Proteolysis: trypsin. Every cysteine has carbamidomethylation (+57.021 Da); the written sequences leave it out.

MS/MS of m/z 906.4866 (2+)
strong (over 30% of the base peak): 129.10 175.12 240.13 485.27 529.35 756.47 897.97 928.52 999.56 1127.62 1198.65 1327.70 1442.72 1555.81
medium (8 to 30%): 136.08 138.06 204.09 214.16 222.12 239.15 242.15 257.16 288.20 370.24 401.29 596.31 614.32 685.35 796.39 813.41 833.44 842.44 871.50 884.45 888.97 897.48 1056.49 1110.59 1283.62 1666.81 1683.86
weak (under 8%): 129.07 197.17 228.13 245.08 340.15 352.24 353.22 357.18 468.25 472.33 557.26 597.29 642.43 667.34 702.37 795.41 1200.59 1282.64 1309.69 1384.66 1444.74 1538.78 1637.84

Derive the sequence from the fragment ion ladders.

From precursor m/z 906.4866 and charge 2+, the neutral mass comes to 1810.959 Da.

For the y series, read from the C-terminus and start from water plus a proton (19.018):
y1 175.12: +156.10 = R
y2 288.20: +113.08 = L/I
y3 401.29: +113.09 = L/I
y4 472.33: +71.04 = A
y5 529.35: +57.02 = G
y6 642.43: +113.08 = L/I
y7 756.47: +114.04 = N
y8 871.50: +115.03 = D
y9 928.52: +57.02 = G
y10 999.56: +71.04 = A
y11 1127.62: +128.06 = Q
y12 1198.65: +71.03 = A
y13 1327.70: +129.05 = E
y14 1442.72: +115.02 = D
y15 1555.81: +113.09 = L/I
y16 1683.86: +128.05 = Q
Interval from the last y ion to the full peptide (MH+): 128.11 = K

b series, N-terminal residue first, counted from a proton (1.007):
b2 257.16: +256.15 = a gap (could be K + Q, in either order)
b3 370.24: +113.08 = L/I
b4 485.27: +115.03 = D
b5 614.32: +129.05 = E
b6 685.35: +71.03 = A
b7 813.41: +128.06 = Q
b8 884.45: +71.04 = A
b10 1056.49: +172.04 = a gap (could be D + G, in either order)
b12 1283.62: +227.13 = a gap (could be A + R, or L/I + N, or Q + V, in either order)
b? 1637.84: +354.22 = a gap that this step does not resolve
Mass difference, last b ion to MH+ minus H2O: 156.12 = R

Peptide: KQLDEAQAGDNIGALLR | calculated mass: 1810.954 Da. The ladders do not distinguish L from I.

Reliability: 99%
Fragment annotation:
int AG: 129.07
y1: 175.12
int QL-CO: 214.16
int NI: 228.13
b2-H2O: 239.15
b2-NH3: 240.13
int QL: 242.15
int DE: 245.08
b2: 257.16
y2: 288.20
b3-H2O: 352.24
b3-NH3: 353.22
int QLD: 357.18
b3: 370.24
y3: 401.29
b4-NH3: 468.25
y4: 472.33
b4: 485.27
y5: 529.35
b5-H2O: 596.31
b5-NH3: 597.29
b5: 614.32
y6: 642.43
b6-H2O: 667.34
b6: 685.35
y7: 756.47
b7-NH3: 796.39
b7: 813.41
y16-H2O²⁺: 833.44
y16²⁺: 842.44
y8: 871.50
b8: 884.45
precursor-H2O²⁺: 897.48
precursor-NH3²⁺: 897.97
y9: 928.52
y10: 999.56
b10: 1056.49
y11-NH3: 1110.59
y11: 1127.62
y12: 1198.65
b12: 1283.62
y13-H2O: 1309.69
y13: 1327.70
y14: 1442.72
y15-NH3: 1538.78
y15: 1555.81
b16: 1637.84
y16: 1683.86